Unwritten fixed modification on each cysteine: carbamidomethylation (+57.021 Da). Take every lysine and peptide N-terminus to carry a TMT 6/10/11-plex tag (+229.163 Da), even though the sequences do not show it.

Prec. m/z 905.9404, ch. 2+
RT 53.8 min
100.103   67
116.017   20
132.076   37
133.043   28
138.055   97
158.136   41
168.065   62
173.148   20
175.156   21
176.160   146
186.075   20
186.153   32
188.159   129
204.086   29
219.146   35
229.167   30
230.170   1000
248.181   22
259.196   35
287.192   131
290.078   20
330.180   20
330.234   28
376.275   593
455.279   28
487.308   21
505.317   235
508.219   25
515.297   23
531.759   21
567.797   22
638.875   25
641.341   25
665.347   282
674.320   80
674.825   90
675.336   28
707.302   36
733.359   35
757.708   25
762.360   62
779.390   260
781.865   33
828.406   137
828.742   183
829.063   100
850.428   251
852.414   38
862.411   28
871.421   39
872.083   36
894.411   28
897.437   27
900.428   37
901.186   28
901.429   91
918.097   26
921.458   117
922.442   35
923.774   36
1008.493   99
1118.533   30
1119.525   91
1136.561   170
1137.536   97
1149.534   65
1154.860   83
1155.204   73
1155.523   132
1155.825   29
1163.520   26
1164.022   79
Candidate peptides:
1. CVADQSAANCEK [99%]
PTMs: only the fixed ones | Elemental formula: C67[13C]8H125N19[15N]2O26S2 | Precursor mass error: -5.1 ppm | Matched intensity: 53% | Source protein: Albumin (ALB, P49064) | Protein positions: 77-88 | Measured neutral mass: 1809.866 Da
Fragment matches: 376.28 -> y1, 505.32 -> y2, 665.35 -> y3, 779.39 -> y4, 850.43 -> y5, 921.46 -> y6, 1008.49 -> y7, 1136.56 -> y8, 675.34 -> b4, 487.31 -> y2-H2O, 762.36 -> y4-NH3, 1118.53 -> y8-H2O, 1119.53 -> y8-NH3, 897.44 -> parent-NH3++, 133.04 -> imm. C(cam), 230.17 -> tag ion

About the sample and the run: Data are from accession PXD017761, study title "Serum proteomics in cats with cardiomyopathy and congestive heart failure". The sample was obtained from Felis catus. Sample conditions: material: serum. The protease used was trypsin. Note that the instrument was Q Exactive.